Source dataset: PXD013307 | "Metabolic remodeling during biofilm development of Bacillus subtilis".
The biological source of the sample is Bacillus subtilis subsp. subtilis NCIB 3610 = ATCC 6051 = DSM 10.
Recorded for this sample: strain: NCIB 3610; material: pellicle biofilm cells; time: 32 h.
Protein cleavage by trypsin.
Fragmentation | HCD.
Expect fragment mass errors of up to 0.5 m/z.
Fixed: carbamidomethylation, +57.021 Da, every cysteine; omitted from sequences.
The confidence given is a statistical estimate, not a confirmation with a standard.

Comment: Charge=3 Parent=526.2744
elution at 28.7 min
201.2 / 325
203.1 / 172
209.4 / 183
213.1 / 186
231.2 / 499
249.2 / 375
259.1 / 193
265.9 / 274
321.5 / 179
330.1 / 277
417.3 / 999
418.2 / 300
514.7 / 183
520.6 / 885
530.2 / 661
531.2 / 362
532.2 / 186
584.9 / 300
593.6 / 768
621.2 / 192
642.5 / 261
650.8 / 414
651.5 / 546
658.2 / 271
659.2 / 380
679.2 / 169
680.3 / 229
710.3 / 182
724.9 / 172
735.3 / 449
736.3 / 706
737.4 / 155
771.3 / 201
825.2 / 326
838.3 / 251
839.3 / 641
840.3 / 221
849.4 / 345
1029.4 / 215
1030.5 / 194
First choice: EFDQRLEELGGKR - confident, 99%
Error: +0.5 ppm; Explained intensity: 40%; Precursor neutral mass: 1575.801 Da
Matched peaks:
y4	417.3
y4^2	209.4
y5	530.2
y5^2	265.9
y6	659.2
y6^2	330.1
y10^2	593.6
y11^2	650.8
b2-H2O	259.1
b5-H2O	658.2
b8-H2O	1029.4
a2	249.2
b6-H2O or y7-NH3	771.3
y4 M+1	418.2